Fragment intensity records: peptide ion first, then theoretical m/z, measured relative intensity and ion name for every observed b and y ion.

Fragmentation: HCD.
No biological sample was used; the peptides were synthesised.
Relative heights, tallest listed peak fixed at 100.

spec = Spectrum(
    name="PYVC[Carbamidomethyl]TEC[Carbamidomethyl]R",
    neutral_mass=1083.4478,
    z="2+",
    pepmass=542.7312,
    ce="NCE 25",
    mz=[175.119, 261.123, 335.150, 360.192, 363.139, 412.673, 464.192, 494.205, 520.222, 565.240, 621.270, 725.271, 750.313, 824.339, 910.343, 987.402],
    intensity=[3, 81, 12, 25, 2, 5, 5, 7, 6, 19, 1, 69, 3, 100, 1, 33],
    label=["y1", "b2", "y2", "b3", "y5++", "y6++", "y3", "y7++", "b4", "y4", "b5", "y5", "b6", "y6", "b7", "y7"]
)

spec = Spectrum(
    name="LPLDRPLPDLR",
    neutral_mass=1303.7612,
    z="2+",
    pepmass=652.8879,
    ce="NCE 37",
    mz=[175.119, 211.144, 288.203, 298.182, 403.230, 433.764, 439.255, 500.283, 595.356, 596.346, 613.367, 692.409, 710.420, 805.493, 1017.573],
    intensity=[14, 5, 100, 1, 1, 5, 1, 2, 6, 3, 1, 2, 8, 2, 48],
    label=["y1", "b2", "y2", "b5++", "y3", "y7++", "b4", "y4", "b5", "y10++", "y5", "b6", "y6", "b7", "b9"]
)

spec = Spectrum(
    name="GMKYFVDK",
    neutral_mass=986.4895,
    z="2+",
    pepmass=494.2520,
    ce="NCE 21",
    mz=[147.113, 189.069, 262.140, 317.164, 361.208, 400.221, 421.199, 465.741, 480.228, 508.277, 627.296, 671.340, 726.364, 799.435, 841.391],
    intensity=[37, 19, 26, 9, 10, 100, 1, 18, 16, 27, 11, 94, 18, 58, 34],
    label=["y1", "b2", "y2", "b3", "y3", "y6++", "b7++", "y7++", "b4", "y4", "b5", "y5", "b6", "y6", "b7"]
)

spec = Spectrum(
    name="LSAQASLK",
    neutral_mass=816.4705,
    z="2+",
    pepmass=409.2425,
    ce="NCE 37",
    mz=[147.113, 201.123, 260.197, 272.160, 347.229, 418.266, 471.256, 546.325, 558.288, 617.362, 704.394],
    intensity=[95, 44, 68, 4, 100, 79, 3, 18, 3, 41, 65],
    label=["y1", "b2", "y2", "b3", "y3", "y4", "b5", "y5", "b6", "y6", "y7"]
)

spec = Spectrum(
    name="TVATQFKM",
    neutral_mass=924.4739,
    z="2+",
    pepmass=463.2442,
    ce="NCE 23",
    mz=[150.058, 201.123, 272.160, 278.153, 412.720, 425.222, 553.280, 648.335, 654.328, 725.365, 776.430],
    intensity=[15, 36, 5, 3, 1, 3, 3, 2, 11, 100, 2],
    label=["y1", "b2", "b3", "y2", "y7++", "y3", "y4", "b6", "y5", "y6", "b7"]
)

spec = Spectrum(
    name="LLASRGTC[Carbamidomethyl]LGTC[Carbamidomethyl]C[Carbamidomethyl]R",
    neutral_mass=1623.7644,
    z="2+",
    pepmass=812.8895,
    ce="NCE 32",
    mz=[175.119, 227.175, 335.150, 541.346, 596.228, 653.249, 664.287, 766.333, 926.364, 972.530, 1027.412, 1084.433, 1130.599],
    intensity=[50, 57, 11, 19, 13, 51, 13, 18, 15, 19, 12, 100, 18],
    label=["y1", "b2", "y2", "b5", "y4", "y5", "y11++", "y6", "y7", "b9", "y8", "y9", "b11"]
)